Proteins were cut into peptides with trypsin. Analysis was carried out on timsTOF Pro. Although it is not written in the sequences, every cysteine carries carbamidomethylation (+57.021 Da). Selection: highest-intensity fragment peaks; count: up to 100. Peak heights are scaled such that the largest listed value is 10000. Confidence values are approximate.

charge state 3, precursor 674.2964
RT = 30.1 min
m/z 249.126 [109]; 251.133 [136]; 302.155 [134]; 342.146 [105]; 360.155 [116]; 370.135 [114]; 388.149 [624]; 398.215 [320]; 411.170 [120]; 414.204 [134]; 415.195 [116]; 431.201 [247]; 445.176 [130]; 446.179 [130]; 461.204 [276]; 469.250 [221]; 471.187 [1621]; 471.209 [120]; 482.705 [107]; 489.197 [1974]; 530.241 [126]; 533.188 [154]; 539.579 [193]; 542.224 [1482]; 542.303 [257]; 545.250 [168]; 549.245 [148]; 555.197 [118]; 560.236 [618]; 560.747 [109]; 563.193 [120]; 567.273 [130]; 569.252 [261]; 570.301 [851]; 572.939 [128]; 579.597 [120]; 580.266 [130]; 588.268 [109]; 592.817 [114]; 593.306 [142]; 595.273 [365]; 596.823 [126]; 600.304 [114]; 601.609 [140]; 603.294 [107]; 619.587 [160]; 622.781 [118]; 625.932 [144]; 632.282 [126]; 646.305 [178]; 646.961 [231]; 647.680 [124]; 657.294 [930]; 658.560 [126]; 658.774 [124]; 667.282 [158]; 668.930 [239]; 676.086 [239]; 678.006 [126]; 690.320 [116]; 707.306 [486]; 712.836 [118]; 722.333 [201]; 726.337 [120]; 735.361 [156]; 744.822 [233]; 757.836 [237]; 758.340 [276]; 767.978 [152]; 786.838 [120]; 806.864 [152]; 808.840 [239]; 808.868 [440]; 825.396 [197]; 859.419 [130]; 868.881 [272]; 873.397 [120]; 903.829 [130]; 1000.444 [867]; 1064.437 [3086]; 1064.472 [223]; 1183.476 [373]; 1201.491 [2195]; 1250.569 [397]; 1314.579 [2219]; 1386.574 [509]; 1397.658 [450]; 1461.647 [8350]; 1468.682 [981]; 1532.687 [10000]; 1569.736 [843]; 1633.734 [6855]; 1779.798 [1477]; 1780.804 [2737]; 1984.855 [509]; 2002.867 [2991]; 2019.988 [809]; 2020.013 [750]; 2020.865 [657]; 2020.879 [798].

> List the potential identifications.
(-17.03)-QEFTAFLHPEEYDHM(+15.99)K 99%

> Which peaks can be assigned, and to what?
ion	m/z
y12	1532.687
y11	1461.647
y13	1633.734
y8	1064.437
y14	1780.804
y10	1314.579
y9	1201.491
b4	489.197
b4-H2O	471.187
b5-H2O	542.224
y12-CH4SO	1468.682
y8-CH4SO	1000.444
y13-CH4SO	1569.736
p	2020.879
b3	388.149
b5	560.236
b6	707.306
y11-CH4SO	1397.658
y9-H2O	1183.476
a4	461.204
y12-NH3²⁺	758.340
y12-H2O²⁺	757.836
y13³⁺	545.250
int YDHM(+15.99)	563.193
b13-H2O²⁺	786.838
a3	360.155